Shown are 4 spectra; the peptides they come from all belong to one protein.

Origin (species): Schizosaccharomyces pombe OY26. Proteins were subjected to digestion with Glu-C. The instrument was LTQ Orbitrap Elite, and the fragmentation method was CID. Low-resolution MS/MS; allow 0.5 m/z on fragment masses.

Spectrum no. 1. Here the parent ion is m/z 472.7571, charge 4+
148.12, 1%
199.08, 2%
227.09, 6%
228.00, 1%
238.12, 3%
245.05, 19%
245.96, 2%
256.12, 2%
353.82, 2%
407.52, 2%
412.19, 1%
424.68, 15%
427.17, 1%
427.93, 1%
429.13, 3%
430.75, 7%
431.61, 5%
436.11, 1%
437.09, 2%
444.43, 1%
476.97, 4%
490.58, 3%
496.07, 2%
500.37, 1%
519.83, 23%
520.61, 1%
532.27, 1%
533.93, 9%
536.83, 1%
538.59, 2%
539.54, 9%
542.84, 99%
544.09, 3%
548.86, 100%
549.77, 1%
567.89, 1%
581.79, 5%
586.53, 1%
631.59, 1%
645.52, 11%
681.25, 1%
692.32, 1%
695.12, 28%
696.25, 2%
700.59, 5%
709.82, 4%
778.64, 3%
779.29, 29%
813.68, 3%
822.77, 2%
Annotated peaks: 245.05 is y2 +PE; 353.82 is b6(2+); 476.97 is b8(2+) +FV; 645.52 is b11(2+) +SLH; 695.12 is b12(2+) +V; 779.29 is b14(2+) +PA; 519.83 is b14(3+); 548.86 is b15(3+) +S; 542.84 is b15-H2O(3+)
Proposed peptide: LLHRADFVSLHVPASPE (confident)

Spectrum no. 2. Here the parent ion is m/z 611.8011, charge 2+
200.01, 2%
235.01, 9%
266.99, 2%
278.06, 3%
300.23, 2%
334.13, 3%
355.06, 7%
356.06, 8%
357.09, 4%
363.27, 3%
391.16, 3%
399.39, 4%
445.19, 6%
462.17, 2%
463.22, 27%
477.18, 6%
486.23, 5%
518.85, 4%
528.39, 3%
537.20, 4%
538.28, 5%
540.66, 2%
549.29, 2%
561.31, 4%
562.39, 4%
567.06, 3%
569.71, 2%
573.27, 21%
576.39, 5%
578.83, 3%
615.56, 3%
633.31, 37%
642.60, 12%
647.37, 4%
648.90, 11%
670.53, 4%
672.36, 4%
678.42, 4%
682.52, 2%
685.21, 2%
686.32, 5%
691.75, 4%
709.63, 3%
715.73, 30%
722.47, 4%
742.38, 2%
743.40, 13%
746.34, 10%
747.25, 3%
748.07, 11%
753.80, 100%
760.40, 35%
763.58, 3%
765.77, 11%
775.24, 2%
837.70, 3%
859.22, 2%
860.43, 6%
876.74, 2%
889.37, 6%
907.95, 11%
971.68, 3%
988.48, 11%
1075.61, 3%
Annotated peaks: 235.01 is y2 +SE; 334.13 is y3 +V; 463.22 is y4 +E; 633.31 is y6 +GI; 746.34 is y7 +I; 860.43 is y8 +N; 200.01 is b2 +AQ; 363.27 is b3 +Y; 477.18 is b4 +N; 647.37 is b6 +IG; 760.40 is b7 +I; 889.37 is b8 +E; 988.48 is b9 +V; 1075.61 is b10 +S; 445.19 is y4-H2O; 573.27 is b5-NH3; 742.38 is b7-H2O; 743.40 is b7-NH3; 747.25 is y7 isotope
Proposed peptide: AQYNIGIEVSE (confident)

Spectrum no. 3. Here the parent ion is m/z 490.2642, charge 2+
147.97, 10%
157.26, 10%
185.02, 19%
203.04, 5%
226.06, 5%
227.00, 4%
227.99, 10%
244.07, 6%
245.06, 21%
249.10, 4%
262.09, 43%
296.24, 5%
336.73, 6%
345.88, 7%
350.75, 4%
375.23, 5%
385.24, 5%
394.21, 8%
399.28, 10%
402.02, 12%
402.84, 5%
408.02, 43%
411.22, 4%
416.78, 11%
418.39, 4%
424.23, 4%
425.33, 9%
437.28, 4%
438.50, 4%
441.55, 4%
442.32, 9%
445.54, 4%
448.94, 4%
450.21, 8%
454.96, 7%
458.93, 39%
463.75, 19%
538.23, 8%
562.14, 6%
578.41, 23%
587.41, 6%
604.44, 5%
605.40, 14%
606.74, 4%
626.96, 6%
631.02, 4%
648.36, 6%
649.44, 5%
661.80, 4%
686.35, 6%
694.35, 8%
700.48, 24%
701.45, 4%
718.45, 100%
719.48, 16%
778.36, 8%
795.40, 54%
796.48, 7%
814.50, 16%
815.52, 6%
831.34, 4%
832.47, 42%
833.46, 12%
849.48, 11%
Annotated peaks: 147.97 is y1 +E; 262.09 is y2 +N; 375.23 is y3 +I; 538.23 is y4 +Y; 694.35 is y5 +R; 795.40 is y6 +T; 185.02 is b2 +AL; 442.32 is b4 +TR; 605.40 is b5 +Y; 718.45 is b6 +I; 832.47 is b7 +N; 416.78 is b7(2+); 244.07 is y2-H2O; 245.06 is y2-NH3; 778.36 is y6-NH3; 424.23 is b4-H2O; 425.33 is b4-NH3; 587.41 is b5-H2O; 700.48 is b6-H2O; 814.50 is b7-H2O; 157.26 is a2; 719.48 is b6 isotope; 796.48 is y6 isotope; 833.46 is b7 isotope
Proposed peptide: ALTRYINE (confident)

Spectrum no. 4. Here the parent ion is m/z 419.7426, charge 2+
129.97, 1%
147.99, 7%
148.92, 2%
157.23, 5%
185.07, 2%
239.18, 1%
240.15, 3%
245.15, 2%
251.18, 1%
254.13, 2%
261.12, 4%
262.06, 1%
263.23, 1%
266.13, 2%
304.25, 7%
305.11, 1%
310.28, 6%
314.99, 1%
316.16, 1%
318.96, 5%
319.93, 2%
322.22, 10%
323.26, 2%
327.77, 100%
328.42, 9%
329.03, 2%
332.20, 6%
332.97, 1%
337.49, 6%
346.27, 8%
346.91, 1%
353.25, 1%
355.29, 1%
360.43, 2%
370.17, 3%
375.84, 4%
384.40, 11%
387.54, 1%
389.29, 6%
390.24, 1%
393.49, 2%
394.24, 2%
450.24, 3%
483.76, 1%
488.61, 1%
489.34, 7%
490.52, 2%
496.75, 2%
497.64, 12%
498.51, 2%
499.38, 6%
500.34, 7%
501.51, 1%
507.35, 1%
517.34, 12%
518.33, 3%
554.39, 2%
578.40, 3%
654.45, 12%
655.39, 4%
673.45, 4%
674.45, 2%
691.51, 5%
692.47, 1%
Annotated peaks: 147.99 is y1 +E; 261.12 is y2 +L; 389.29 is y3 +K; 517.34 is y4 +Q; 654.45 is y5 +H; 327.77 is y5(2+); 384.40 is y6(2+) +L; 185.07 is b2 +AL; 322.22 is b3 +H; 450.24 is b4 +Q; 578.40 is b5 +K; 691.51 is b6 +L; 346.27 is b6(2+); 499.38 is y4-H2O; 500.34 is y4-NH3; 304.25 is b3-H2O; 673.45 is b6-H2O; 157.23 is a2; 390.24 is y3 isotope; 501.51 is y4-NH3 isotope; 518.33 is y4 isotope; 655.39 is y5 isotope; 692.47 is b6 isotope
Proposed peptide: ALHQKLE (confident)

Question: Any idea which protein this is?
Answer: Putative D-3-phosphoglycerate dehydrogenase (SPCC364.07, P87228).

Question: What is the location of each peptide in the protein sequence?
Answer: LLHRADFVSLHVPASPE (244-260), AQYNIGIEVSE (352-362), ALTRYINE (363-370), ALHQKLE (448-454).

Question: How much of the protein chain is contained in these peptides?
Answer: Together they cover 43 out of 466 residues (9%).